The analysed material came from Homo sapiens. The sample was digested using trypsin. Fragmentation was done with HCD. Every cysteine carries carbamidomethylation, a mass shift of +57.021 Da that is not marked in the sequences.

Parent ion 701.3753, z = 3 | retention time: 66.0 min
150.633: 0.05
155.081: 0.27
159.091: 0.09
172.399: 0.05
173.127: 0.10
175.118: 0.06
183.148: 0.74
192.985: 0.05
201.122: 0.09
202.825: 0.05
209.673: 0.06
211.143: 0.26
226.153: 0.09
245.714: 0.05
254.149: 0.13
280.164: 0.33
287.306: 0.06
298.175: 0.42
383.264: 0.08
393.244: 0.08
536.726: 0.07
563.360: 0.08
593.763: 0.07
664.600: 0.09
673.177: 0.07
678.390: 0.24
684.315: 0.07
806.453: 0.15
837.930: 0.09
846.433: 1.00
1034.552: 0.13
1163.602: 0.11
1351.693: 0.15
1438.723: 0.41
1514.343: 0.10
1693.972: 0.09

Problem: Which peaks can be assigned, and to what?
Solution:
m/z 563.360: y(4)
m/z 678.390: y(5) +D
m/z 806.453: y(6) +Q
m/z 1034.552: y(8) +DL
m/z 1163.602: y(9) +E
m/z 1351.693: y(11) +ST
m/z 1438.723: y(12) +S
m/z 846.433: y(15)++ +PGV
m/z 211.143: b(2) +PI
m/z 298.175: b(3) +S
m/z 837.930: y(15)-NH3++
m/z 280.164: b(3)-H2O
m/z 393.244: b(4)-H2O
m/z 183.148: a(2)
m/z 155.081: internal-PG
m/z 173.127: internal-IS-CO
m/z 201.122: internal-IS
m/z 254.149: internal-PGV

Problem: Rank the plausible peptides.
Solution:
- PISLPGVSSTEDLQDLFRK - confident, 99%

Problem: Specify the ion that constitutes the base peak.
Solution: The peak at m/z 846.433 is the ion y(15)++, which here means the last 15 residues (PGVSSTEDLQDLFRK), charge 2+.